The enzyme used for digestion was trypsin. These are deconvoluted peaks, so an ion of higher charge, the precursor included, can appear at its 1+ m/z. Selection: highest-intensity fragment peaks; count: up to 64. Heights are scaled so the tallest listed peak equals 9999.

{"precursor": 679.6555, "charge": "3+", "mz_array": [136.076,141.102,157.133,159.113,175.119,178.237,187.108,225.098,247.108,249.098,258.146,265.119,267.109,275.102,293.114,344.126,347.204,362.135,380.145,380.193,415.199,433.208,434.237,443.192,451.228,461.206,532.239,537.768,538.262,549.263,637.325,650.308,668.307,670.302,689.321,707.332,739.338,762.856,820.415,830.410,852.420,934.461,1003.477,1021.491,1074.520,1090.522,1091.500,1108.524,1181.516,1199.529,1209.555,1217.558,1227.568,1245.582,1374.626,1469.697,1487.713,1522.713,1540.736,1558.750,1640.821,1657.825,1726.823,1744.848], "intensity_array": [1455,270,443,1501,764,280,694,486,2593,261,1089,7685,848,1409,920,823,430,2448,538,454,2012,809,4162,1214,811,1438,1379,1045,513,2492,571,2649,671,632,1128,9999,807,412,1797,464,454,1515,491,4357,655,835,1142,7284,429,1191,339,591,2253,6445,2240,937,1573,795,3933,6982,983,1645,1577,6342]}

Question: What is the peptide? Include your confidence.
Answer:
1. EYSVALEHSSNLGTDSTAR, 99%

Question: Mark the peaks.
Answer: 707.33 y7 | 265.12 a2 | 1108.52 y11 | 1558.75 y15 | 1245.58 y12 | 1744.85 y17 | 1021.49 y10 | 434.24 y4 | 1540.74 y15-H2O | 650.31 y6 | 549.26 y5 | 362.14 b3-H2O | 1227.57 y12-H2O | 1374.63 y13 | 820.42 y8 | 1657.83 y16 | 1726.82 y17-H2O | 1487.71 y14 | 934.46 y9 | 159.11 SV-CO internal | 136.08 imm Y | 461.21 b4-H2O | 275.10 b2-H2O | 532.24 b5-H2O | 1199.53 b11-H2O | 1091.50 y11-NH3 | 689.32 y7-H2O | 258.15 SVA internal | 1469.70 y14-H2O | 293.11 b2 | 267.11 EH internal | 1090.52 y11-H2O | 451.23 ALEH internal | 175.12 y1 | 187.11 SV internal | 380.15 b3 | 1003.48 y10-H2O | 225.10 HS internal | 380.19 LEH internal | 347.20 y3 | 249.10 EH-H2O internal

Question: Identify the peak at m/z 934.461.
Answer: The identity of the m/z 934.461 peak is y9: the last 9 residues (NLGTDSTAR), charge 1+.

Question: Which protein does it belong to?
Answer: ethanolamine-phosphate cytidylyltransferase (LOC126910649, A0A2H1V870, Spodoptera frugiperda), residues 155 to 173 (other genes whose proteins hold it: 1).